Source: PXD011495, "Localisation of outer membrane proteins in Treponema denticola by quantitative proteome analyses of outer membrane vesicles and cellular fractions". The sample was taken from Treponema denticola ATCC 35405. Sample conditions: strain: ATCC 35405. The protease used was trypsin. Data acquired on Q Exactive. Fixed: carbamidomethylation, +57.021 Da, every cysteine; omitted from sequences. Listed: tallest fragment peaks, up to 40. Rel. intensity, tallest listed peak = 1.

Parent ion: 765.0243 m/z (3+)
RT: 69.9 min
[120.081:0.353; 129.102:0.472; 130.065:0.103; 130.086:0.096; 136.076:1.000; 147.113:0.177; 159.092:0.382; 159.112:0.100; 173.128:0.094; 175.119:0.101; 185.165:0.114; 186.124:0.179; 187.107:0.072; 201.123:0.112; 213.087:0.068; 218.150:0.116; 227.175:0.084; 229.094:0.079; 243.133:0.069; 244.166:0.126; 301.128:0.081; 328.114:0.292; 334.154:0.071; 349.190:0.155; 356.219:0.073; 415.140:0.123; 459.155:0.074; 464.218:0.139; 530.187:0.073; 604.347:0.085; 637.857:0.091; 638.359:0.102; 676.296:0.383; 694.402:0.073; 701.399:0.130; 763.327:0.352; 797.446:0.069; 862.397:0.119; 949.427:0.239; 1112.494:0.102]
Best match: GKVTAFWNNYYSVSPDDMAK
How sure: very high
Matched intensity: 80%; Bond coverage: 11 of 19; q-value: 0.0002; From protein: Conserved domain protein (TDE_0098, Q73RJ0); Residues: 76-95; Species: Treponema denticola; Residues the ladder does not order: G1-K2, V3-F6, W7-Y10, P15-D16
Explained peaks:
136.076  Imm-Y
129.102  y1-H2O
676.296  y6
159.092  Imm-W
120.081  Imm-F
763.327  y7
328.114  internal PDD
949.427  y9
186.124  b2
147.113  y1
349.190  y3
464.218  y4
862.397  y8
218.150  y2
201.123  y2-NH3
1112.494  y10
159.112  internal SV-CO
130.086  y1-NH3
604.347  b6
301.128  internal WN
229.094  internal NN
459.155  internal PDDM
530.187  internal PDDMA
187.107  internal SV
334.154  internal FW
213.087  internal PD